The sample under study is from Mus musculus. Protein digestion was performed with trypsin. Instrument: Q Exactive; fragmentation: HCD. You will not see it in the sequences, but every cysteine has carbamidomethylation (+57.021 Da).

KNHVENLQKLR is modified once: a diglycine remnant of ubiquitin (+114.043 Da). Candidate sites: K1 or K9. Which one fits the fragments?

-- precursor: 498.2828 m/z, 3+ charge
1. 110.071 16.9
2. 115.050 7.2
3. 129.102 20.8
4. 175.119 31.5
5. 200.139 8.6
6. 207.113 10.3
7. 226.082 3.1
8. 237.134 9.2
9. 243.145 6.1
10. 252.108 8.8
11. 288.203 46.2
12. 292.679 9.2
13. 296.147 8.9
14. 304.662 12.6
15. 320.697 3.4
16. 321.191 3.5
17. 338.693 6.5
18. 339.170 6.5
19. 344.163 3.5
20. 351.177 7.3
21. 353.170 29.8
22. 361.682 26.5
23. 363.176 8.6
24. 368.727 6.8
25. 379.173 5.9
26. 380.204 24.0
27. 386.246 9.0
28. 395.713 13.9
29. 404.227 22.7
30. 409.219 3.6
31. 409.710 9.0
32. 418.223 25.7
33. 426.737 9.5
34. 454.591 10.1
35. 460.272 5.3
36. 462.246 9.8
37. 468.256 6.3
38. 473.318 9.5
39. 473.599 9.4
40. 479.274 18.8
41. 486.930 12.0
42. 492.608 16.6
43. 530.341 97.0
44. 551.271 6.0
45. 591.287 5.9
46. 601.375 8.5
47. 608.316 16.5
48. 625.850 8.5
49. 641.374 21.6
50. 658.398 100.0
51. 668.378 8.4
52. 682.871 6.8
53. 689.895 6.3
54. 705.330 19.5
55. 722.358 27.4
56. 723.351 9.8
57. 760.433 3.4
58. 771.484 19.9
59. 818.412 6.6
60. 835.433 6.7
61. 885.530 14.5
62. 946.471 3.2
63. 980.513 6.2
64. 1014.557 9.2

Putting the modification on K9 matches b7^2 at 418.223, y3 at 530.341 and y4 at 658.398; putting it on K1 does not. The position is K9, as in KNHVENLQK(+114.04)LR.

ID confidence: firm, 99%
Annotated peaks: 658.398 = y4 | 530.341 = y3 | 288.203 = y2 | 175.119 = y1 | 353.170 = b6-NH3^2 | 722.358 = b6 | 361.682 = b6^2 | 418.223 = b7^2 | 380.204 = b3 | 641.374 = y4-NH3 | 771.484 = y5 | 705.330 = b6-NH3 | 479.274 = b4 | 110.071 = imm. H | 492.608 = parent-NH3^3 | 608.316 = b5 | 885.530 = y6 | 304.662 = b5^2 | 462.246 = b4-NH3 | 237.134 = int HV | 1014.557 = y7 | 409.710 = b7-NH3^2 | 386.246 = y5^2 | 296.147 = b5-NH3^2 | 252.108 = int NH | 363.176 = b3-NH3 | 625.850 = y9^2 | 351.177 = int NHV | 682.871 = y10^2 | 835.433 = b7 | 818.412 = b7-NH3 | 243.145 = b2 | 591.287 = b5-NH3 | 409.219 = b7-H2O^2 | 321.191 = y4-NH3^2 | 946.471 = b8-NH3